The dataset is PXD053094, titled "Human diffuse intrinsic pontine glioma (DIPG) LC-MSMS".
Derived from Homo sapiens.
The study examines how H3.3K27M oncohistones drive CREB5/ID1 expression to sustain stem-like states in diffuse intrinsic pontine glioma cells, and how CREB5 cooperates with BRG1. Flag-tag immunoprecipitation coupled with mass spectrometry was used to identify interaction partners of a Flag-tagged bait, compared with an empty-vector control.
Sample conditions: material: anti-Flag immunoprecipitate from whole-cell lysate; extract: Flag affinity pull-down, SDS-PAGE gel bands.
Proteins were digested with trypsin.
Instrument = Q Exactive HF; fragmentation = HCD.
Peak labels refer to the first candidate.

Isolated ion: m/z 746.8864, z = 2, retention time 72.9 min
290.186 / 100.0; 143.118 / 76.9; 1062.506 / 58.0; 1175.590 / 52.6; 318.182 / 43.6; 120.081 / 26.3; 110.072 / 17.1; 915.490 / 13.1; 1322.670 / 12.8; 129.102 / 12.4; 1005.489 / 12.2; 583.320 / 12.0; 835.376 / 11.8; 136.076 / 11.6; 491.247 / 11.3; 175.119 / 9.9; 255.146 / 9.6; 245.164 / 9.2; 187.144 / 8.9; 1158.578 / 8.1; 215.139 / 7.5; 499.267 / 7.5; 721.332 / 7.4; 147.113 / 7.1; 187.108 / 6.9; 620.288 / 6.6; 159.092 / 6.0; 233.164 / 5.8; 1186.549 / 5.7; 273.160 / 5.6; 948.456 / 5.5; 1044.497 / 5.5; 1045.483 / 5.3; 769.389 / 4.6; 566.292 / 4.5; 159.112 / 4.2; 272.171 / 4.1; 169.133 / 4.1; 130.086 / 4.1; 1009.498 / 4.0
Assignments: 147.113 y1+ | 491.247 y4+ | 620.288 y5+ | 721.332 y6+ | 835.376 y7+ | 948.456 y8+ | 1005.489 y9+ | 1062.506 y10+ | 1175.590 y11+ | 1322.670 y12+ | 318.182 b2+ | 129.102 y1-H2O+ | 130.086 y1-NH3+ | 1044.497 y10-H2O+ | 1045.483 y10-NH3+ | 1158.578 y11-NH3+ | 143.118 a1+ | 290.186 a2+ | 120.081 Imm-F
Candidate: [+57.0215]-LFIGGLNTETNEK [leaning, 75%] / none of these [doubtful, 25%]